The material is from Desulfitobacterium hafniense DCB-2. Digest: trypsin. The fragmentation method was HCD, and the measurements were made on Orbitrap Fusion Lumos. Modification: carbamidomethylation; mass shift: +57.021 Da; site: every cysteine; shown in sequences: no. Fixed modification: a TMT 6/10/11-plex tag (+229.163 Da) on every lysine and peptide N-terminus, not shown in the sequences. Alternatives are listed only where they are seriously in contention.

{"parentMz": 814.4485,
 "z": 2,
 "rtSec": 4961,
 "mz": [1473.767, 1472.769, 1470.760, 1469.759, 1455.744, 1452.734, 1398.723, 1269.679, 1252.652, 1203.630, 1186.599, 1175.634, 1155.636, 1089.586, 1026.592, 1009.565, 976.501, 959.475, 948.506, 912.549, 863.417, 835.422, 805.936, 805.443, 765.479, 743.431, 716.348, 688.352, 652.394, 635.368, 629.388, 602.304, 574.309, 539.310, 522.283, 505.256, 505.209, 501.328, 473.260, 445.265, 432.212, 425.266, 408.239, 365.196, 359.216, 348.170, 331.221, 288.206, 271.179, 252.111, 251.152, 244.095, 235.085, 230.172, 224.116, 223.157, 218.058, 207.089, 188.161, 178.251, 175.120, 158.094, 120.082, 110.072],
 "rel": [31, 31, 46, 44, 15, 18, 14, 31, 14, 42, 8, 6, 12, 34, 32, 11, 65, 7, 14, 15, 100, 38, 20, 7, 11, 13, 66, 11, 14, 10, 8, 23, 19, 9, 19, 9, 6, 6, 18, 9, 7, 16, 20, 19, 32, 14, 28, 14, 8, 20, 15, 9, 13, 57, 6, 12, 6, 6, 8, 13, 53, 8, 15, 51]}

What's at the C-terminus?
R = arginine.

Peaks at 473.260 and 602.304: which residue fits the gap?
The separation is 129.044, consistent with glutamate (E) at residue mass 129.043.

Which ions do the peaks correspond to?
- 175.12: y1+
- 288.21: y2+
- 425.27: y3+
- 539.31: y4+
- 652.39: y5+
- 765.48: y6+
- 912.55: y7+
- 1026.59: y8+
- 1155.64: y9+
- 1269.68: y10+
- 359.22: b1+
- 473.26: b2+
- 602.30: b3+
- 716.35: b4+
- 863.42: b5+
- 976.50: b6+
- 1089.59: b7+
- 1203.63: b8+
- 158.09: y1-NH3+
- 271.18: y2-NH3+
- 408.24: y3-NH3+
- 522.28: y4-NH3+
- 635.37: y5-NH3+
- 1009.57: y8-NH3+
- 1252.65: y10-NH3+
- 959.48: b6-NH3+
- 1186.60: b8-NH3+
- 331.22: a1+
- 445.27: a2+
- 574.31: a3+
- 688.35: a4+
- 835.42: a5+
- 948.51: a6+
- 1175.63: a8+
- 805.44: prec-H2O++
- 805.94: prec-NH3++
- 223.16: internal HL-CO
- 224.12: internal NH-CO
- 244.10: internal NE
- 251.15: internal HL
- 252.11: internal NH
- 365.20: internal LNH
- 505.21: internal NENF
- 110.07: imm. H
- 120.08: imm. F
- 230.17: tag ion

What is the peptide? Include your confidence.
ENENFILNHLR [99%]

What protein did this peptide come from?
Alanine--tRNA ligase (alaS, Q24UT2), residues 340 to 350.

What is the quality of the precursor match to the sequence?
The expected m/z is 814.4413, making the error +8.8 ppm.

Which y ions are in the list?
y1, y2, y3, y4, y5, y6, y7, y8, y9 and y10.